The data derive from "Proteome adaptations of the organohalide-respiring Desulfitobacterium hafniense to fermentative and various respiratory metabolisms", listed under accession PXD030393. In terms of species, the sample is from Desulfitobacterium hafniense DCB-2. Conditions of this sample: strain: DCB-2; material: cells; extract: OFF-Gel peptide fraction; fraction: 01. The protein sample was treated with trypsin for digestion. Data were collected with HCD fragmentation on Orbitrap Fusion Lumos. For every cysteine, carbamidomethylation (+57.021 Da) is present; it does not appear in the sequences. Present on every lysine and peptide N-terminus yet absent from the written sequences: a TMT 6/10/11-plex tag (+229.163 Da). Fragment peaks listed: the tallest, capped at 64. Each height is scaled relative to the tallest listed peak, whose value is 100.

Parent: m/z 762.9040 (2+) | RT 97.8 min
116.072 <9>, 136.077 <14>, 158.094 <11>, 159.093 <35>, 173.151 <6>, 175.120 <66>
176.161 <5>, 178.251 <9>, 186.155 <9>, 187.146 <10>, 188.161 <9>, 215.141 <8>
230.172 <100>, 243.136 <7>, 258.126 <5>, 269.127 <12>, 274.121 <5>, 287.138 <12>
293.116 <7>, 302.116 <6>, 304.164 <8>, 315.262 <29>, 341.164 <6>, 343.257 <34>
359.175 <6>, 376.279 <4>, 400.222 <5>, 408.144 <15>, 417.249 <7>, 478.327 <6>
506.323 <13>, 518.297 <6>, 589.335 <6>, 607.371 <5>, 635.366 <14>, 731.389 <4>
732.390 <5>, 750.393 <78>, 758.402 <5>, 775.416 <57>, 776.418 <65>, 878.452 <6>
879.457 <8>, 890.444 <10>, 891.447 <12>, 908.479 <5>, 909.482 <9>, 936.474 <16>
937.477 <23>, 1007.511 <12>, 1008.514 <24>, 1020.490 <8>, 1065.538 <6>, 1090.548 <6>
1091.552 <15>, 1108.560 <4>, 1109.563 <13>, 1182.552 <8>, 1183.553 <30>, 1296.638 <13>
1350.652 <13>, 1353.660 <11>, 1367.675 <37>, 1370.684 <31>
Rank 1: LYEDWATLER, probability 0.99
Formula: C67[13C]4H106N15[15N]O21
Calculated monoisotopic mass: 1523.7823 Da
Cleavages seen: 9 of 9
Source protein: Swt1-like HEPN domain-containing protein (Dhaf_0639, B8FV58)
Taxon: Desulfitobacterium hafniense
Measured neutral mass: 1523.793 Da
Stretches of unproven order: none
Fragment ions:
mz,ion
136.077,imm. Y
158.094,y1-NH3
159.093,imm. W
175.120,y1
187.146,TL-CO internal
215.141,TL internal
230.172,intact tag
243.136,LE internal
258.126,WA internal
274.121,DW-CO internal
287.138,y2-NH3
293.116,YE internal
302.116,DW internal
304.164,y2
315.262,a1
341.164,WAT-H2O internal
343.257,b1
359.175,WAT internal
400.222,y3-NH3
408.144,YED internal
417.249,y3
478.327,a2
506.323,b2
518.297,y4
589.335,y5
607.371,a3
635.366,b3
750.393,b4
775.416,y6
890.444,y7
908.479,a5
936.474,b5
1007.511,b6
1090.548,b7-H2O
1108.560,b7
1182.552,y9